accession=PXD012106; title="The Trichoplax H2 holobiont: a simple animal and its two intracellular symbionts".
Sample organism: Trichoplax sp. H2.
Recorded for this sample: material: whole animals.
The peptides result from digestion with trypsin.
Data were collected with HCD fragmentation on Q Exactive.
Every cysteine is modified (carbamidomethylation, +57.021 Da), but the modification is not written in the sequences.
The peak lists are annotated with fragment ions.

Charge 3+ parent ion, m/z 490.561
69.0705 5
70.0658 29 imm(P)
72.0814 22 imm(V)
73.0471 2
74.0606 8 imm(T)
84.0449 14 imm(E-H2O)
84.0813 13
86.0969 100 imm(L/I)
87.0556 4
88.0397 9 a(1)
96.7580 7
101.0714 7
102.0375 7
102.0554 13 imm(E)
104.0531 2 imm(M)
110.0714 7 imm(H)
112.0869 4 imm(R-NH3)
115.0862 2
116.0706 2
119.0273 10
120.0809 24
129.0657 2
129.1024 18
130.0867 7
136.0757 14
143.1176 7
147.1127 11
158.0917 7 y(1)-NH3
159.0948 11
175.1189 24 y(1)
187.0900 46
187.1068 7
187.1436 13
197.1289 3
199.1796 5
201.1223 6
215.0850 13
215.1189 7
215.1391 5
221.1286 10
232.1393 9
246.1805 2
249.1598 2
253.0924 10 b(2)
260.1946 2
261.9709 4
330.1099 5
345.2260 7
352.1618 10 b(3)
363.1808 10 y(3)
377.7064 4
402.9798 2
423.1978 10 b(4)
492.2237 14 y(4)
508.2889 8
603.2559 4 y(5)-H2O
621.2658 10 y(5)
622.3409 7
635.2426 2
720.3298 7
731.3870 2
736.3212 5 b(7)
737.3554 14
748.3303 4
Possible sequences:
#1 DHVAPTDIEEGMR - 0.99
Modifications: none; Elemental formula: C60H96N18O23S; Explained intensity: 47%; Backbone bonds with an ion: 8 of 12; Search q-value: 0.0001; Source protein: 26S proteasome regulatory subunit 7 (TRIADDRAFT_37893, B3S088); Protein positions: 128-140; Observed mass: 1468.661 Da; Residues the ladder does not order: D1-H2, P5-D7, G11-M12